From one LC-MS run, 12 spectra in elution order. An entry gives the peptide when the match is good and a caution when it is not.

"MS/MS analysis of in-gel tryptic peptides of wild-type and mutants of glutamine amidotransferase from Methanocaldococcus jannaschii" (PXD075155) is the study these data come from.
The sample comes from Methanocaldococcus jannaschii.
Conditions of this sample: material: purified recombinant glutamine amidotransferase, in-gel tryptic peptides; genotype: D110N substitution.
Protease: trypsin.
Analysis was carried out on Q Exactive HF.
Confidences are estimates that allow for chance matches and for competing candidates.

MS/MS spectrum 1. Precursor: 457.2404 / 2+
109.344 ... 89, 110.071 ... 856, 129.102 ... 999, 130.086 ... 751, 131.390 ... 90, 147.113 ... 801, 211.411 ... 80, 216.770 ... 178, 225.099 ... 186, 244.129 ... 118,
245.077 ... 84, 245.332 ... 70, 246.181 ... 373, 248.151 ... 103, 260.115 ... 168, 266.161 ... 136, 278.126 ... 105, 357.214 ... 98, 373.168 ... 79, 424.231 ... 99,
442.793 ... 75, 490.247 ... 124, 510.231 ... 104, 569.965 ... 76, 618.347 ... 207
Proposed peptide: ASHKDEVK (prob. 0.98)
Formula: C38H64N12O14
Share of listed intensity explained: 83%
Protein match: GMP synthase [glutamine-hydrolyzing] subunit A (guaAA, Q58970)
Fragment ions:
ion	m/z
y1+ +K	147.113
y2+ +V	246.181
y4+ +DE	490.247
y5+ +K	618.347
b4+	424.231
y1-H2O+	129.102
y1-NH3+	130.086
y3-H2O+	357.214
b3-H2O+	278.126
int(SH)	225.099
int(KD)	244.129
int(DE)	245.077
int(HK)	266.161
int(HKDE)	510.231
H immonium	110.071

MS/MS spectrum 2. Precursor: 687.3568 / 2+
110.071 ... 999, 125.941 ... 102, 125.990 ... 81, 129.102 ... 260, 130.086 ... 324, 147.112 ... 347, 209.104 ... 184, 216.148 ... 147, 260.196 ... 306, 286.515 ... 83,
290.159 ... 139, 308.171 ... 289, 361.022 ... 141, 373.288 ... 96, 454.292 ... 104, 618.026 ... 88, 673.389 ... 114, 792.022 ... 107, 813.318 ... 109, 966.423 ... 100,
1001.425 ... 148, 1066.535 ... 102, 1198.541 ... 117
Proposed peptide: VAHTEYGNEILK (prob. 0.90)
Formula: C61H96N16O20
Share of listed intensity explained: 74%
Protein match: GMP synthase [glutamine-hydrolyzing] subunit A (guaAA, Q58970)
Fragment ions:
ion	m/z
y1+ +K	147.112
y2+ +L	260.196
y3+ +I	373.288
y6+ +GNE	673.389
y9+ +TEY	1066.535
b3+ +VAH	308.171
b9+	1001.425
y1-H2O+	129.102
y1-NH3+	130.086
b3-H2O+	290.159
int(AH)	209.104
H immonium	110.071

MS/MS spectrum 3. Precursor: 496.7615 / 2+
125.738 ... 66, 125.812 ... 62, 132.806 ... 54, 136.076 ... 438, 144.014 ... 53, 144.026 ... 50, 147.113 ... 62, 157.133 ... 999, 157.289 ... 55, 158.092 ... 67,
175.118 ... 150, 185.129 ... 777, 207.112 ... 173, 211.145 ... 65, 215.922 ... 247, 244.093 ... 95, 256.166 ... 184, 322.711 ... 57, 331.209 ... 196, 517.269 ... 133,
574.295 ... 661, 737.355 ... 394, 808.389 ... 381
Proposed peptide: ALAYGGEVGR (prob. 0.99)
Formula: C43H69N13O14
Share of listed intensity explained: 83%
Protein match: GMP synthase [glutamine-hydrolyzing] subunit A (guaAA, Q58970)
Fragment ions:
ion	m/z
y1+ +R	175.118
y3+ +VG	331.209
y5+ +GE	517.269
y6+ +G	574.295
y7+ +Y	737.355
y8+ +A	808.389
b2+ +AL	185.129
b3+ +A	256.166
y1-NH3+	158.092
a2+	157.133
int(GGE)	244.093
Y immonium	136.076

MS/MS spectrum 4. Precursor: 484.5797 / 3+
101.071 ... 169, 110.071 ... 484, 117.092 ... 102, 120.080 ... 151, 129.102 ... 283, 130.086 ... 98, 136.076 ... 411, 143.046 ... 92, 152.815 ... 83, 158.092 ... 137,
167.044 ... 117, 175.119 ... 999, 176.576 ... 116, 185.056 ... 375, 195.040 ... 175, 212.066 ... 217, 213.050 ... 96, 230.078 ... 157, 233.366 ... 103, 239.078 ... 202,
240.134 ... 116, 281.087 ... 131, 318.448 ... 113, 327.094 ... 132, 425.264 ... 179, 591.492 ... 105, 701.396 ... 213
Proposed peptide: DNGGQYVHRIHR (prob. 0.40)
Fragment ions:
ion	m/z
y1+ +R	175.119
y3+ +IH	425.264
b2+ +DN	230.078
y1-NH3+	158.092
y5-NH3+	701.396
b2-H2O+	212.066
b2-NH3+	213.050
b4-NH3+	327.094
Q immonium	101.071
H immonium	110.071
Y immonium	136.076

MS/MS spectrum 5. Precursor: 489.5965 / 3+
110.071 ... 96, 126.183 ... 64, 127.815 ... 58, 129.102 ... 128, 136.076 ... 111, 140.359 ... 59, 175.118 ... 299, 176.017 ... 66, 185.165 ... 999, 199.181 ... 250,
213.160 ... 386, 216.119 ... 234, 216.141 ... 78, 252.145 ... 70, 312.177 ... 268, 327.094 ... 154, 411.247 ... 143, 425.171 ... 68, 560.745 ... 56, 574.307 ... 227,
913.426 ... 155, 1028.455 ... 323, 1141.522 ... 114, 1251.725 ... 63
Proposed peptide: IVILDN[Ammonia-loss]GGQYVHR (prob. 0.50) or IVILDNGGQ[Ammonia-loss]YVHR (prob. 0.25)
Fragment ions (top candidate):
ion	m/z
y1+ +R	175.118
y2+ +H	312.177
y3+ +V	411.247
y4+ +Y	574.307
y8+	913.426
y9+ +D	1028.455
y10+ +L	1141.522
b2+ +IV	213.160
a2+	185.165
int(DN[Ammonia-loss]GG)	327.094
H immonium	110.071
Y immonium	136.076

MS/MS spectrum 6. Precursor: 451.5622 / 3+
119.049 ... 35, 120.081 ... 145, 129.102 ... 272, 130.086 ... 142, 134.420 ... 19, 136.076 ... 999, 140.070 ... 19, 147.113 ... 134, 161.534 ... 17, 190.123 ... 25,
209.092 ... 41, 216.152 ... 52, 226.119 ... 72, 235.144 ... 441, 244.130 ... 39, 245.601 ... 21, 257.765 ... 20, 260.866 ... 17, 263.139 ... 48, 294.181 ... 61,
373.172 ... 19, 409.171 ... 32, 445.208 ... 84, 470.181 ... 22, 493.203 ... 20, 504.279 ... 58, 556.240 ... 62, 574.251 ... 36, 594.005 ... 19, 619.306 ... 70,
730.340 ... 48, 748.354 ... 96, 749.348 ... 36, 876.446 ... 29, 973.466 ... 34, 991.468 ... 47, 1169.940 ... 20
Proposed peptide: VYVDKEN[Ammonia-loss]DLFK (prob. 0.70)
Fragment ions:
ion	m/z
y1+ +K	147.113
y2+ +F	294.181
y5+ +N[Ammonia-loss]DL	619.306
y6+ +E	748.354
y7+ +K	876.446
y8+ +D	991.468
b2+ +VY	263.139
y1-H2O+	129.102
y1-NH3+	130.086
y4-H2O+	504.279
y6-H2O+	730.340
y8-H2O+	973.466
a2+	235.144
int(DK)	244.130
int(DKE)	373.172
F immonium	120.081
Y immonium	136.076

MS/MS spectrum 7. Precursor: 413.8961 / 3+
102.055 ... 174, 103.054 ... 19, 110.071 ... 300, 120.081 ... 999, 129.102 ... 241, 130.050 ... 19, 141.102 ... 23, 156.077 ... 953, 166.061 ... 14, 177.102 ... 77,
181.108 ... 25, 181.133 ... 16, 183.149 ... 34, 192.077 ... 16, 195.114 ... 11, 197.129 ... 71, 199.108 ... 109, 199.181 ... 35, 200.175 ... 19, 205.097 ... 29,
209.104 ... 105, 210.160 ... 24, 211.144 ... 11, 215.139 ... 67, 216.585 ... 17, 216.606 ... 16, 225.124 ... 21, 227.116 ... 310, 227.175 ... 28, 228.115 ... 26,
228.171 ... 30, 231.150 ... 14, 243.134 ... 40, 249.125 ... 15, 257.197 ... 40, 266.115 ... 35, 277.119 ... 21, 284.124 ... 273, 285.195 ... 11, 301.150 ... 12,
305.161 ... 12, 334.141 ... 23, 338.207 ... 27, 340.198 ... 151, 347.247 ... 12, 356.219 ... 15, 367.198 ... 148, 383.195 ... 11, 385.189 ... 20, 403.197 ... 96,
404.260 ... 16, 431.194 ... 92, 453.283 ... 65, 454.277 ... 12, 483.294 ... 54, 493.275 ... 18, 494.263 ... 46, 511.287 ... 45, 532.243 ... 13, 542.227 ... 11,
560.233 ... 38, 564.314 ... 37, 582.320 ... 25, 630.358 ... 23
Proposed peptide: KVPEGFEILAH (prob. 0.99)
Formula: C58H90N14O16
Share of listed intensity explained: 81%
Protein match: GMP synthase [glutamine-hydrolyzing] subunit A (guaAA, Q58970)
Fragment ions:
ion	m/z
y1+ +H	156.077
y2+ +A	227.116
y3+ +L	340.198
y4+ +I	453.283
y5+ +E	582.320
b2+ +KV	228.171
b5+ +PEG	511.287
y2-H2O+	209.104
y5-H2O+	564.314
b2-H2O+	210.160
b2-NH3+	211.144
b5-H2O+	493.275
b5-NH3+	494.263
a2+	200.175
a5+	483.294
int(GF-CO)	177.102
int(VP)	197.129
int(IL-CO)	199.181
int(GF)	205.097
int(EI-CO)	215.139
int(EI-H2O)	225.124
int(IL)	227.175
int(EI)	243.134
int(FE-CO)	249.125
int(PEG-H2O)	266.115
int(FE)	277.119
int(PEG)	284.124
int(EGF)	334.141
int(EIL-H2O)	338.207
int(EIL)	356.219
int(VPEG)	383.195
int(PEGF)	431.194
int(PEGFE)	560.233
E immonium	102.055
H immonium	110.071
F immonium	120.081

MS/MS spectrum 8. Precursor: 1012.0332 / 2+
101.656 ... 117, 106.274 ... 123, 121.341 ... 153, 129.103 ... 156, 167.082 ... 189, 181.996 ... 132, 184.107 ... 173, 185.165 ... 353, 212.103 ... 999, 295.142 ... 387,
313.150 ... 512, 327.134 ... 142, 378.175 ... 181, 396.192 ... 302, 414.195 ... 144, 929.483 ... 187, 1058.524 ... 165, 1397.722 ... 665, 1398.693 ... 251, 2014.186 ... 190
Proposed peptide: IVPNTTPLEEIESN[Ammonia-loss]KEVK (prob. 0.35)
Fragment ions:
ion	m/z
y8+	929.483
y9+ +E	1058.524
y12+ +PLE	1397.722
y1-H2O+	129.103
a2+	185.165
int(PNT-H2O)	295.142
int(PNT)	313.150
int(PNTT)	414.195

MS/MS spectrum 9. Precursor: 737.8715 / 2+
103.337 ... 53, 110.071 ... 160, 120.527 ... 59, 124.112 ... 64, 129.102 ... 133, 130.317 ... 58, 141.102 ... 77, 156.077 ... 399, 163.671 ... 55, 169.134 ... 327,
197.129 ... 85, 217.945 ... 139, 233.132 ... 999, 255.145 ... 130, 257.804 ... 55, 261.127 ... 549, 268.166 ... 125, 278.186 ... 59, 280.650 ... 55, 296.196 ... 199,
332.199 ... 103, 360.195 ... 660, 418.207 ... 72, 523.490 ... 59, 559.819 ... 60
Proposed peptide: M[Oxidation]IVILDNGGQYVH (prob. 0.70)
Fragment ions:
ion	m/z
y1+ +H	156.077
y2+ +V	255.145
y3+ +Y	418.207
b2+ +M[Oxidation]I	261.127
b3+ +V	360.195
b2-CH4SO+	197.129
b3-CH4SO+	296.196
a2+	233.132
a3+	332.199
H immonium	110.071

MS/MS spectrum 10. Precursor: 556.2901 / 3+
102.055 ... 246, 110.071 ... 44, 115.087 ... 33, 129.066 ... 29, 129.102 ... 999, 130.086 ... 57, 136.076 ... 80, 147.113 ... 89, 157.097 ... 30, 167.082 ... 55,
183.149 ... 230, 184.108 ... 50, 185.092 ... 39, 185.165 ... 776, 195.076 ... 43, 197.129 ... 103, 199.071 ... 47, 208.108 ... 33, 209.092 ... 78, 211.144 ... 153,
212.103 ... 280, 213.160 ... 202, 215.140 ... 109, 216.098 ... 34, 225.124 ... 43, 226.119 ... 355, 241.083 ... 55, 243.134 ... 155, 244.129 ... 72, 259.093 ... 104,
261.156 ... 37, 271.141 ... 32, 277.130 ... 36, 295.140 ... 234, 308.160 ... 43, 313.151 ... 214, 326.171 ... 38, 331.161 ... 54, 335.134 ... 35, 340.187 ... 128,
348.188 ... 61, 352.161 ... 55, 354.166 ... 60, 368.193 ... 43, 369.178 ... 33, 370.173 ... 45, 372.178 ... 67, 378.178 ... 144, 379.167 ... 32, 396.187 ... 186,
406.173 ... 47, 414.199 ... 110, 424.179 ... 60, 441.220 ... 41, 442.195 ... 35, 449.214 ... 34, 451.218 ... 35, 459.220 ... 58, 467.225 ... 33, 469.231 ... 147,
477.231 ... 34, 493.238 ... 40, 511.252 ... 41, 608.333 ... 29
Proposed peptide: not identified

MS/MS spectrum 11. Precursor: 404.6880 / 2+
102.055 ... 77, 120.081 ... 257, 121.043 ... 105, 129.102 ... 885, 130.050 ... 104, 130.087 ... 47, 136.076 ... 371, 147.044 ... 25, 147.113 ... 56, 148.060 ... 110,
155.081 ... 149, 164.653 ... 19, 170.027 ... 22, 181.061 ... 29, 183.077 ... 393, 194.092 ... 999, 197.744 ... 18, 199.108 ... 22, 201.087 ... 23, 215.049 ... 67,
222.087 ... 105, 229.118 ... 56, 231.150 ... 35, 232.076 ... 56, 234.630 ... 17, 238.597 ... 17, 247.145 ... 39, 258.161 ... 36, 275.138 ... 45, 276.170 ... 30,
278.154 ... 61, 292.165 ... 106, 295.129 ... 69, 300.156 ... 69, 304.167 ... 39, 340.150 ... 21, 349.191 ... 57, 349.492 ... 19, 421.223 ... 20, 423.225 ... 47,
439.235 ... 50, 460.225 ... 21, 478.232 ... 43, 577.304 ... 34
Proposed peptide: CQVEAMK (prob. 0.90)
Formula: C32H57N9O11S2
Share of listed intensity explained: 29%
Protein match: GMP synthase [glutamine-hydrolyzing] subunit A (guaAA, Q58970)
Fragment ions:
ion	m/z
y1+ +K	147.113
y2+ +M	278.154
y3+ +A	349.191
y4+ +E	478.232
y5+ +V	577.304
b2+ +CQ	232.076
y1-H2O+	129.102
y1-NH3+	130.087
y4-H2O+	460.225
b2-NH3+	215.049
E immonium	102.055

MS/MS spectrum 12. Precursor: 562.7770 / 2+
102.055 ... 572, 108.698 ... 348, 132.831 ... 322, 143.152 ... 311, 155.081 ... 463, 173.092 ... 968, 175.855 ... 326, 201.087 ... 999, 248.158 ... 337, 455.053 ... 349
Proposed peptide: AEAEEYALTK (prob. 0.50)
Fragment ions:
ion	m/z
y2+ +TK	248.158
b2+ +AE	201.087
a2+	173.092
E immonium	102.055